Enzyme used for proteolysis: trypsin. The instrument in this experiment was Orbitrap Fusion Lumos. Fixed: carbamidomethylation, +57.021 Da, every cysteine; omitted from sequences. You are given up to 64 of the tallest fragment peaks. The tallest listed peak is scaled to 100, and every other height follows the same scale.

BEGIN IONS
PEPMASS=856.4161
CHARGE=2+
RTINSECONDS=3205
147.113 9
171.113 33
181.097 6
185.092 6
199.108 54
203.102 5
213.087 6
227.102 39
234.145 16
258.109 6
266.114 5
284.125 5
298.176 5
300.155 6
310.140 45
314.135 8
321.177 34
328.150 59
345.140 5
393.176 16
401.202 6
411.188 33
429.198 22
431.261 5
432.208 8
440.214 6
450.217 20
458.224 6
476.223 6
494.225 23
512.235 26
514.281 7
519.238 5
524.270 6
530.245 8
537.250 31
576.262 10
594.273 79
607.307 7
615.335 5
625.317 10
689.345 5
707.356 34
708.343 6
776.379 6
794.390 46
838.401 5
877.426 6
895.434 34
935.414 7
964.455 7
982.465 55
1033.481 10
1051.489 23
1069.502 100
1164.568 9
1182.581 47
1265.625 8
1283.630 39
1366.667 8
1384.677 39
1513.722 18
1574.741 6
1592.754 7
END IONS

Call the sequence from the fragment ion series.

A neutral mass of 1710.818 Da follows from the precursor at m/z 856.4161 with charge 2+.

y series | from C-terminus | start H2O + H+ (19.018):
y1 147.113: +128.095 = K
y2 234.145: +87.032 = S
y3 321.177: +87.032 = S
y4 450.217: +129.040 = E
y5 537.250: +87.033 = S
y6 594.273: +57.023 = G
y7 707.356: +113.083 = L/I
y8 794.390: +87.034 = S
y9 895.434: +101.044 = T
y10 982.465: +87.031 = S
y11 1069.502: +87.037 = S
y12 1182.581: +113.079 = L/I
y13 1283.630: +101.049 = T
y14 1384.677: +101.047 = T
y15 1513.722: +129.045 = E
From the end of the y ladder to the whole peptide (MH+): 198.10 = perhaps P + T (order unknown)

With a proton (1.007) as the starting point, the b ladder from the N-terminus reads:
b2 199.108: +198.101 = perhaps P + T (order unknown)
b3 328.150: +129.042 = E
b4 429.198: +101.048 = T
b5 530.245: +101.047 = T

The steps fix <gap 198.101>ETTLSSTSLGSESSK, where a mass stands for residues that they leave open. Mass does not tell L from I, so L stands for either.

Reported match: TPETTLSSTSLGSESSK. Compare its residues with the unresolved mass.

198.101: TP, 198.100 by calculation
Its calculated mass is 1710.816 Da, and the precursor gives 1710.818.

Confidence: 0.99
Matched peaks: 147.11 (y1), 234.15 (y2), 321.18 (y3), 450.22 (y4), 537.25 (y5), 594.27 (y6), 707.36 (y7), 794.39 (y8), 895.43 (y9), 982.47 (y10), 1069.50 (y11), 1182.58 (y12), 1283.63 (y13), 1384.68 (y14), 1513.72 (y15), 199.11 (b2), 328.15 (b3), 429.20 (b4), 530.25 (b5), 432.21 (y4-H2O), 519.24 (y5-H2O), 576.26 (y6-H2O), 689.35 (y7-H2O), 776.38 (y8-H2O), 877.43 (y9-H2O), 964.46 (y10-H2O), 1051.49 (y11-H2O), 1164.57 (y12-H2O), 1265.63 (y13-H2O), 1366.67 (y14-H2O), 1592.75 (y16-H2O), 181.10 (b2-H2O), 310.14 (b3-H2O), 411.19 (b4-H2O), 512.24 (b5-H2O), 625.32 (b6-H2O), 171.11 (a2), 300.16 (a3), 401.20 (a4), 185.09 (int. TT-H2O), 203.10 (int. TT), 227.10 (int. PE)